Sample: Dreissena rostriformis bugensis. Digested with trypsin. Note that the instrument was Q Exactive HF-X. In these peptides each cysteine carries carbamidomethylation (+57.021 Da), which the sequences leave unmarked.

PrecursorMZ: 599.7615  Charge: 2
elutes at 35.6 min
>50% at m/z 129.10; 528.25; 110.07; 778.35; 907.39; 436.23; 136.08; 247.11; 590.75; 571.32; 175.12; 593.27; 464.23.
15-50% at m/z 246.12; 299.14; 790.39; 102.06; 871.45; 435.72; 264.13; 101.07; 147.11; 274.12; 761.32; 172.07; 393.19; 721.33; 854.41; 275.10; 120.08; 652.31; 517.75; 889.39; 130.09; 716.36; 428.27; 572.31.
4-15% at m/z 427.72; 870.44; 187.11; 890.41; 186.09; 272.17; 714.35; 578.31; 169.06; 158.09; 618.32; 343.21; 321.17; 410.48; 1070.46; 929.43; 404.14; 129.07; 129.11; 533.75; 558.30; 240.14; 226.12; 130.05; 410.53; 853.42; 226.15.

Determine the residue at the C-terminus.
Arginine, symbol R.

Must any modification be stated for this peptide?
No reportable modification.

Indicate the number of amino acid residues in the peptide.
Length: 10 residues.

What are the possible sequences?
QYEGQEASMR
Confidence: confident, 99%

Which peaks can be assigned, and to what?
y1 = 175.12 | y3 = 393.19 | y4 = 464.23 | y5 = 593.27 | y6 = 721.33 | y7 = 778.35 | y8 = 907.39 | y9 = 1070.46 | y1-NH3 = 158.09 | y7-NH3 = 761.32 | y8-H2O = 889.39 | b2-H2O = 274.12 | b2-NH3 = 275.10 | b3-NH3 = 404.14 | a1 = 101.07 | a2 = 264.13 | parent-H2O²⁺ = 590.75 | imm(E) = 102.06 | imm(R) = 129.11 | imm(Y) = 136.08

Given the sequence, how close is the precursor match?
The error is 0.0 ppm, given a calculated m/z of 599.7615.